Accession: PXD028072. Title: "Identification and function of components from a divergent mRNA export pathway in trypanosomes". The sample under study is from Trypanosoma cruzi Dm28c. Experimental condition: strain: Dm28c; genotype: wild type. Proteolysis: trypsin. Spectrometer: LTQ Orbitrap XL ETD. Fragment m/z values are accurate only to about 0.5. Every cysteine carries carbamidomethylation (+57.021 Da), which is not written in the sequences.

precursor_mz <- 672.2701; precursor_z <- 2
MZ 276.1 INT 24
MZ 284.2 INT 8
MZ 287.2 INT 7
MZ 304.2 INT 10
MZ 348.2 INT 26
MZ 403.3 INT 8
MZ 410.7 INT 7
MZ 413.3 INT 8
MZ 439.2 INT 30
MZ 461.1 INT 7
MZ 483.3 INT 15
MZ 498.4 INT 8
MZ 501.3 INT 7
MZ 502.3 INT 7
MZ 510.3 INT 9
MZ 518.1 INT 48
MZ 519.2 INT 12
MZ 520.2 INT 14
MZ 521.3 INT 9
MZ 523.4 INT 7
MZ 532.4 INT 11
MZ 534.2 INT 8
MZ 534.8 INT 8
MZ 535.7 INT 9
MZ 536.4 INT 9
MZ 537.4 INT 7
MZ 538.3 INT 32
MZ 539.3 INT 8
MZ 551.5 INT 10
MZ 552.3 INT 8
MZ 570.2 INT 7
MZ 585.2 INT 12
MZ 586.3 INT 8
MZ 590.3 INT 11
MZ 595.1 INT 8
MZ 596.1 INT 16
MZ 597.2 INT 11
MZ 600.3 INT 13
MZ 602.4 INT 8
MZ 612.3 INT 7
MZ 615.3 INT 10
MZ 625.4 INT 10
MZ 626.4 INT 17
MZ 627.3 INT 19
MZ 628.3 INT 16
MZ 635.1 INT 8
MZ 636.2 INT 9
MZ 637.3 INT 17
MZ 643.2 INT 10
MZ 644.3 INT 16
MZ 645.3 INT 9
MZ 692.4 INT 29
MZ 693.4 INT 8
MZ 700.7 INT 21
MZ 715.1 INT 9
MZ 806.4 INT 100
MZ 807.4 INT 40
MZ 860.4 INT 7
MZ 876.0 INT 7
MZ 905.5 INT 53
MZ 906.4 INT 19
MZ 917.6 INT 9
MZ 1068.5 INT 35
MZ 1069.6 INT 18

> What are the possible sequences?
DCYVNCEVER (prob. 99%)

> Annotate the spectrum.
276.1 b2+, 287.2 y2-NH3+, 304.2 y2+, 403.3 y3+, 439.2 b3+, 510.3 a4+, 520.2 b4-H2O+, 532.4 y4+, 534.8 y8++, 538.3 b4+, 539.3 b4+ 13C, 635.1 b5-NH3+, 692.4 y5+, 693.4 y5+ 13C, 806.4 y6+, 807.4 y6+ 13C, 905.5 y7+, 906.4 y7+ 13C, 1068.5 y8+, 1069.6 y8+ 13C

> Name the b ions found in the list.
b2, b3 and b4.